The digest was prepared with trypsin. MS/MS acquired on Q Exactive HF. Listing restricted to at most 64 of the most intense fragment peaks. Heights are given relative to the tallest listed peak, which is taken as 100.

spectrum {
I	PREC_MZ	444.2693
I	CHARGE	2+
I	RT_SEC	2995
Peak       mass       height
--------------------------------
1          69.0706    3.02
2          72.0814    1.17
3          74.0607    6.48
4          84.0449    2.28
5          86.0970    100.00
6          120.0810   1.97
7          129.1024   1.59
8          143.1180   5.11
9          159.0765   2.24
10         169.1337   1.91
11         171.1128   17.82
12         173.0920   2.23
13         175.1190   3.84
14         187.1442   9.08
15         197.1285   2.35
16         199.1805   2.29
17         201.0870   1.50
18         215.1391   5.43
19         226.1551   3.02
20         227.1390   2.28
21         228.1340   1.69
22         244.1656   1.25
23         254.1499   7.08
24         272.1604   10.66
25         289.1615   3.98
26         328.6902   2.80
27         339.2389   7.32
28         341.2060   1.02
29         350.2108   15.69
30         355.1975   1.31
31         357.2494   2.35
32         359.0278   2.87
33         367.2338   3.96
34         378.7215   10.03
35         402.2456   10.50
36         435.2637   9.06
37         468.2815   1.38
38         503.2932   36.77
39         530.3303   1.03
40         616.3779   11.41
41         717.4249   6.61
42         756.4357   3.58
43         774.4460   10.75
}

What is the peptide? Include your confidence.
  IGTLTLNR (99%)

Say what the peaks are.
y1 = 175.12, y2 = 289.16, y3 = 402.25, y4 = 503.29, y5 = 616.38, y6 = 717.42, y7 = 774.45, b2 = 171.11, b3 = 272.16, y6-H2O++ = 350.21, y7-H2O = 756.44, y7-H2O++ = 378.72, b3-H2O = 254.15, b4-H2O = 367.23, b5-H2O = 468.28, a2 = 143.12, a3 = 244.17, precursor-H2O++ = 435.26, int. GT = 159.08, int. TL-CO = 187.14, int. TL-H2O = 197.13, int. TL = 215.14, int. LN = 228.13, T immonium = 74.06, L/I immonium = 86.10

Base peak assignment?
The peak at m/z 86.0970 belongs to L/I immonium, i.e. the immonium ion of leucine or isoleucine.